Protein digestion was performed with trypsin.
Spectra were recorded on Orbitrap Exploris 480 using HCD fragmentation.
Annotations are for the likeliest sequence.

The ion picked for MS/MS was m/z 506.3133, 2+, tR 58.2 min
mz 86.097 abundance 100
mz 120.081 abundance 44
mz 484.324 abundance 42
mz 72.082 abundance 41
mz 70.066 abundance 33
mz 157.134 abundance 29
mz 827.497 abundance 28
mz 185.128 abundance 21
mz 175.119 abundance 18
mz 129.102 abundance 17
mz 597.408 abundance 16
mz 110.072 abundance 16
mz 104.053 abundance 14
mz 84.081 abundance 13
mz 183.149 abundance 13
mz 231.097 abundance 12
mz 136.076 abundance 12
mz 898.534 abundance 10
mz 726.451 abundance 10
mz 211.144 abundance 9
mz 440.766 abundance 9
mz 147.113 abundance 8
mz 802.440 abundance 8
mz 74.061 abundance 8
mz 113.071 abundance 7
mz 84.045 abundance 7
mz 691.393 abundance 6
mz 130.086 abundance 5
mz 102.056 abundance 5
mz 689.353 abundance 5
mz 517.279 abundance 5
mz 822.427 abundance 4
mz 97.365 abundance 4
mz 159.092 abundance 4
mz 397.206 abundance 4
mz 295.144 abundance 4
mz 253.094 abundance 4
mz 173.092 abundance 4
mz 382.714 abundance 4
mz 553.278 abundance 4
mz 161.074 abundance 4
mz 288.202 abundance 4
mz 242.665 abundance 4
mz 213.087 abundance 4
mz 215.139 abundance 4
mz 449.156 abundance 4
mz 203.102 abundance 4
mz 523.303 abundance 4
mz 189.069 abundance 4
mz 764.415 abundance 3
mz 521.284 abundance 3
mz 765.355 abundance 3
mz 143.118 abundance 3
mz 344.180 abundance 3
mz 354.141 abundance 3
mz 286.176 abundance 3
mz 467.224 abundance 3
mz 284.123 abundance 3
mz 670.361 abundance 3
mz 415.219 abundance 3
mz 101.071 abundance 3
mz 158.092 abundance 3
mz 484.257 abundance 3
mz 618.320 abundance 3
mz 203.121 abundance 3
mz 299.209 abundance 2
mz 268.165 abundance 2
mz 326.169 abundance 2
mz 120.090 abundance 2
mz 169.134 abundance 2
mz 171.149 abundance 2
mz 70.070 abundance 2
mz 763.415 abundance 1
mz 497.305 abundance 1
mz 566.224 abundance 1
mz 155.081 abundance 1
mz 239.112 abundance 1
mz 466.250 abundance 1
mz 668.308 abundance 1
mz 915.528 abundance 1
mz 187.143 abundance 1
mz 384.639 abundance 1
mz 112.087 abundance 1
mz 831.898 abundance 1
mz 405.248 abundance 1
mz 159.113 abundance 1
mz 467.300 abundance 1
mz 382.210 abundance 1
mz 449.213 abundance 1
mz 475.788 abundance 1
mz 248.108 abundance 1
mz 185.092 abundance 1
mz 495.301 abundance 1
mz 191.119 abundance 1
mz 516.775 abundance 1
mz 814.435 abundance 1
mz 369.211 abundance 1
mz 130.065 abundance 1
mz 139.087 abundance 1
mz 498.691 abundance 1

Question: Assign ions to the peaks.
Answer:
| m/z | ion |
|---|---|
| 175.12 | y1 +R |
| 484.32 | y4 +PLV |
| 242.67 | y4^2+ |
| 597.41 | y5 +L |
| 299.21 | y5^2+ |
| 726.45 | y6 +E |
| 827.50 | y7 +T |
| 898.53 | y8 +A |
| 185.13 | b2 +LA |
| 286.18 | b3 +T |
| 415.22 | b4 +E |
| 158.09 | y1-17 |
| 467.30 | y4-17 |
| 405.25 | y7-18^2+ |
| 440.77 | y8-18^2+ |
| 268.17 | b3-18 |
| 397.21 | b4-18 |
| 157.13 | a2 |
| 497.31 | precursor-18^2+ |
| 155.08 | int(AT-18) |
| 173.09 | int(AT) |
| 183.15 | int(LP-28) |
| 203.10 | int(TE-28) |
| 211.14 | int(LP) |
| 213.09 | int(TE-18) |
| 231.10 | int(TE) |
| 326.17 | int(TEL-18) |
| 344.18 | int(TEL) |
| 70.07 | imm. P |
| 72.08 | imm. V |
| 74.06 | imm. T |
| 84.05 | imm. E-18 |
| 86.10 | imm. L/I |
| 102.06 | imm. E |
| 112.09 | imm. R-17 |

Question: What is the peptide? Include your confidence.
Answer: LATELPLVR (confidence 0.99)

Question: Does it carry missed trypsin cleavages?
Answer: None were missed.